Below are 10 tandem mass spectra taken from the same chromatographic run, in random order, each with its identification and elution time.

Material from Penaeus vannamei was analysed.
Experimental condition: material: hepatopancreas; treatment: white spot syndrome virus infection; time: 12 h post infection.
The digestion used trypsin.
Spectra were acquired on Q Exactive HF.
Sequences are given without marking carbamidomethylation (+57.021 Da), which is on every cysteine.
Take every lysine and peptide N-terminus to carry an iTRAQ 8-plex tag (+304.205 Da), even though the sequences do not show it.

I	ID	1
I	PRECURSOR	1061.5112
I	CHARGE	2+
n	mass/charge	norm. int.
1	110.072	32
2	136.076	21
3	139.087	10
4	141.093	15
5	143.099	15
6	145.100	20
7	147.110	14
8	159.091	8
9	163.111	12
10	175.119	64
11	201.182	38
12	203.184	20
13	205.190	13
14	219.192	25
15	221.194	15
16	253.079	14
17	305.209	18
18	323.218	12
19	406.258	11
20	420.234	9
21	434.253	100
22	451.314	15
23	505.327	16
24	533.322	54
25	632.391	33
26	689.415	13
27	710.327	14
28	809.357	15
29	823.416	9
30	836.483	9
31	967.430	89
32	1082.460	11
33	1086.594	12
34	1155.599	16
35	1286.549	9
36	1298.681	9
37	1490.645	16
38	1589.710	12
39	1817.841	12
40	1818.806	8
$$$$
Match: EVVGFGFN[Deamidated]GTPCYVDR
How sure: confident, 99%
Ions assigned: y1 at 175.119, y6 at 809.357, y8 at 967.430, y9 at 1082.460, y11 at 1286.549, y13 at 1490.645, y14 at 1589.710, b1 at 434.253, b2 at 533.322, b3 at 632.391, b4 at 689.415, b5 at 836.483, b8 at 1155.599, a1 at 406.258, a2 at 505.327, imm(Y) at 136.076
RT: 47.2 min

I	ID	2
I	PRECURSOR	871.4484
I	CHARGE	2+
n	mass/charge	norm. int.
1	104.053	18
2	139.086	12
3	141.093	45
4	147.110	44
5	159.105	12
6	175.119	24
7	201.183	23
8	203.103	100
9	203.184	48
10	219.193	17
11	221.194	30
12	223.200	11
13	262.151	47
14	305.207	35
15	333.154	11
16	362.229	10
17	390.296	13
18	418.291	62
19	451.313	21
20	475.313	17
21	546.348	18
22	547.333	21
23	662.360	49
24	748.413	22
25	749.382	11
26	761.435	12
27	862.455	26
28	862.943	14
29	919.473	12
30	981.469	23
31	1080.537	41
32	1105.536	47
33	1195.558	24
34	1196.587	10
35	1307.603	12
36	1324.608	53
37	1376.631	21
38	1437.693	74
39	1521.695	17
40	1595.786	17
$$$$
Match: IEDVTMTSGIESR
How sure: confident, 99%
Ions assigned: y1 at 175.119, y2 at 262.151, y7 at 749.382, y9 at 981.469, y10 at 1080.537, y11 at 1195.558, y12 at 1324.608, b2 at 547.333, b3 at 662.360, b4 at 761.435, precursor-H2O^2 at 862.455, precursor-NH3^2 at 862.943, imm(M) at 104.053
RT: 41.2 min

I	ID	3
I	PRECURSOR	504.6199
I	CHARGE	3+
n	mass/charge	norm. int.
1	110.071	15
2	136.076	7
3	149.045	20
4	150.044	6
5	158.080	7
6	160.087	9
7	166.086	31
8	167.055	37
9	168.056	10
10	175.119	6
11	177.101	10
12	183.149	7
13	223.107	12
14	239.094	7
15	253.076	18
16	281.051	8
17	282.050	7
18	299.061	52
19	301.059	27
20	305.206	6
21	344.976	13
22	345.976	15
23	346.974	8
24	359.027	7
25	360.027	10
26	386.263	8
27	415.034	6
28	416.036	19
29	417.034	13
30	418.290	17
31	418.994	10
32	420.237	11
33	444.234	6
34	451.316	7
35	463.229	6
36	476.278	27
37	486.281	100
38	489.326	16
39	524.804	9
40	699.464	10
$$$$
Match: LAPLHDPLQGF
How sure: confident, 99%
Ions assigned: y1 at 166.086, y2 at 223.107, b1 at 418.290, b2 at 489.326, b4 at 699.464, b6^2 at 476.278, b7^2 at 524.804, int. PLHD at 463.229, imm(H) at 110.071
RT: 51.9 min

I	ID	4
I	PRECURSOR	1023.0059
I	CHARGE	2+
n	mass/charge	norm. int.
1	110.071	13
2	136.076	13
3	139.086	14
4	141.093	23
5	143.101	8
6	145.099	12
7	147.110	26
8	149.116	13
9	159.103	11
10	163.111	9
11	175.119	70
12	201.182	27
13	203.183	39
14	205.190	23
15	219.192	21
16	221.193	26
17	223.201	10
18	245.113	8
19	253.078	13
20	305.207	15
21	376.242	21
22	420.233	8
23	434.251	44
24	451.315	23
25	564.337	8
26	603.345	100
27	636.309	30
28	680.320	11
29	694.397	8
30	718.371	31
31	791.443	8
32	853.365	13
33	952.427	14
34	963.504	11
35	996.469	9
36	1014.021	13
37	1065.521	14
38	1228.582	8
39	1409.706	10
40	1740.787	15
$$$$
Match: ESDGCVLYVN[Deamidated]SIIDR
How sure: confident, 99%
Ions assigned: y1 at 175.119, y5 at 603.345, y6 at 718.371, y12 at 1409.706, b1 at 434.251, b3 at 636.309, b5 at 853.365, b6 at 952.427, b7 at 1065.521, b8 at 1228.582, imm(Y) at 136.076
RT: 43.3 min

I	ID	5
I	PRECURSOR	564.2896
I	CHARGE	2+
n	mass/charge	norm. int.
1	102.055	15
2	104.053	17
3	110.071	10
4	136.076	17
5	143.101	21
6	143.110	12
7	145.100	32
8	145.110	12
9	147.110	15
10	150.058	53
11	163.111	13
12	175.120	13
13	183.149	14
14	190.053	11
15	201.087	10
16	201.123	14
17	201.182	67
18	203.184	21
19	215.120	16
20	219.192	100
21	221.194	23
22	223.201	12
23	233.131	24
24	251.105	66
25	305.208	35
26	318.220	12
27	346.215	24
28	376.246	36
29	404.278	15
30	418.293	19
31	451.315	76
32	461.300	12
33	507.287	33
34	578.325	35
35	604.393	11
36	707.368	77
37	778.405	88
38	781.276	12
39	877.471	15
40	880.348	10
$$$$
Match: AMAEAVTM
How sure: confident, 99%
Ions assigned: y1 at 150.058, y2 at 251.105, b1 at 376.246, b2 at 507.287, b3 at 578.325, b4 at 707.368, b5 at 778.405, b6 at 877.471, imm(E) at 102.055, imm(M) at 104.053
RT: 40.4 min

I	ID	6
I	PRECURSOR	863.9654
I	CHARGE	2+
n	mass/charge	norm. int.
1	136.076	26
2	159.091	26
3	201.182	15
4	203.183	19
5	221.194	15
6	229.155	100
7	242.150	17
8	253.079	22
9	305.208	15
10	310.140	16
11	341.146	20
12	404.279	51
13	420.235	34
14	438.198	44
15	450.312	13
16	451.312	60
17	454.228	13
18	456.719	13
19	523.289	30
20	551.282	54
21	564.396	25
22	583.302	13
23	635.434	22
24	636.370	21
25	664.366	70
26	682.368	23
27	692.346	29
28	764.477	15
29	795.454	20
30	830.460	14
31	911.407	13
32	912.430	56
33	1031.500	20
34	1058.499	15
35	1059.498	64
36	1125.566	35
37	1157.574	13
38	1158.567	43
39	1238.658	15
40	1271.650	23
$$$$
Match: DYVLSENILM[Oxidation]PL
How sure: confident, 99%
Ions assigned: y2 at 229.155, b1 at 420.235, b2 at 583.302, b3 at 682.368, b4 at 795.454, b7 at 1125.566, b8 at 1238.658, b3-H2O at 664.366, imm(Y) at 136.076
RT: 55.6 min

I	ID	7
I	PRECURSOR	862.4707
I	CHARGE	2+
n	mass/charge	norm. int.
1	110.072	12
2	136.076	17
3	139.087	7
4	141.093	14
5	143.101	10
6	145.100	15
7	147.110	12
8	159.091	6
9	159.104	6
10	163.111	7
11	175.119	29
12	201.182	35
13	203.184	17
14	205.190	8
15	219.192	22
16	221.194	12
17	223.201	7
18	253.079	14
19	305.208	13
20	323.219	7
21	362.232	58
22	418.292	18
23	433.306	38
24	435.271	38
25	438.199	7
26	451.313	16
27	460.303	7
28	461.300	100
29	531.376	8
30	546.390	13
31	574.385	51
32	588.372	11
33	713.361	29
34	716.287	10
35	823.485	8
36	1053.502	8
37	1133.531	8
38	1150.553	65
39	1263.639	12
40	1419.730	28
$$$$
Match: GVIPPQDYDFLR
How sure: confident, 99%
Ions assigned: y1 at 175.119, y3 at 435.271, y5 at 713.361, y8 at 1053.502, y9 at 1150.553, y10 at 1263.639, b1 at 362.232, b2 at 461.300, b3 at 574.385, y9-NH3 at 1133.531, a2 at 433.306, a3 at 546.390, int. PPQD at 438.199, int. PPQDYD at 716.287, imm(Y) at 136.076
RT: 48.5 min

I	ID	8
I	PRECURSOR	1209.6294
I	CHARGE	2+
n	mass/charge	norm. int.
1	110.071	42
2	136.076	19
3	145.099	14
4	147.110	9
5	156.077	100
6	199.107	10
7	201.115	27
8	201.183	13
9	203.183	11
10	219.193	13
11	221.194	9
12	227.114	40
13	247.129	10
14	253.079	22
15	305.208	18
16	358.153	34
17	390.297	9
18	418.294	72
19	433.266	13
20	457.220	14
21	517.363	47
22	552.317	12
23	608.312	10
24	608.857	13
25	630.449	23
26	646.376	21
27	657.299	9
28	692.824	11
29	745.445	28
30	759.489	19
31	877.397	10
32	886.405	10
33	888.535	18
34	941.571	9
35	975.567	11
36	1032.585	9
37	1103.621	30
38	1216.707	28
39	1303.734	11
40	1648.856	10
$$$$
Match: LVLEESGALSSEEIEAVMAH
How sure: confident, 99%
Ions assigned: y1 at 156.077, y2 at 227.114, y3 at 358.153, y4 at 457.220, y6 at 657.299, b1 at 418.294, b2 at 517.363, b3 at 630.449, b4 at 759.489, b5 at 888.535, b6 at 975.567, b7 at 1032.585, b8 at 1103.621, b9 at 1216.707, b10 at 1303.734, b13 at 1648.856, a1 at 390.297, imm(H) at 110.071
RT: 55.4 min

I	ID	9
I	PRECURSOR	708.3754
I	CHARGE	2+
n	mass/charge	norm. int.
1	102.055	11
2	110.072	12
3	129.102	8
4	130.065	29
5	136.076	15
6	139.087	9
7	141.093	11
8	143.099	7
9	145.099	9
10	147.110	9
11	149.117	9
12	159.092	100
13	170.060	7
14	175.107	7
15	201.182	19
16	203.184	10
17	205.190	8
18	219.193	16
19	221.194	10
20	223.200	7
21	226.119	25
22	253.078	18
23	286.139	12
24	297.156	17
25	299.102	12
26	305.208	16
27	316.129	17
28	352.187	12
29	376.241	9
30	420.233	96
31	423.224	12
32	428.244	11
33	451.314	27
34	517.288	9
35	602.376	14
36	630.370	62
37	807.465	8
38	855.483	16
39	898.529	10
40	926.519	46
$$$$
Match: DPLPAGAWEGV
How sure: confident, 99%
Ions assigned: y2 at 175.107, b1 at 420.233, b2 at 517.288, b3 at 630.370, b6 at 855.483, b7 at 926.519, y3-H2O at 286.139, a3 at 602.376, a7 at 898.529, int. PAG at 226.119, int. PAGA at 297.156, int. WE at 316.129, imm(E) at 102.055, imm(W) at 159.092, cleaved tag at 305.208
RT: 49.9 min

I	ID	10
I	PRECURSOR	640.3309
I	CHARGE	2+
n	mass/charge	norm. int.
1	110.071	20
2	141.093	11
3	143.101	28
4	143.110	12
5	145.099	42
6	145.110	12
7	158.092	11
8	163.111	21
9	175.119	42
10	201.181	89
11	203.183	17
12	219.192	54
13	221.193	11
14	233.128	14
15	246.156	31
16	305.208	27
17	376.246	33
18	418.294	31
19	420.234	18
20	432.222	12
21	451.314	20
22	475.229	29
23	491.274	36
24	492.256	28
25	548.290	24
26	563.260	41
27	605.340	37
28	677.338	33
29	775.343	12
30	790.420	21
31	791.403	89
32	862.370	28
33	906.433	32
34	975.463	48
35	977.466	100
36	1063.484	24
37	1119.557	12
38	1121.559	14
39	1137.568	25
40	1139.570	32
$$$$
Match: ISPDMGEAR
How sure: confident, 99%
Ions assigned: y1 at 175.119, y2 at 246.156, y4 at 432.222, y5 at 563.260, y7 at 775.343, y8 at 862.370, b1 at 418.294, y1-NH3 at 158.092
RT: 28.3 min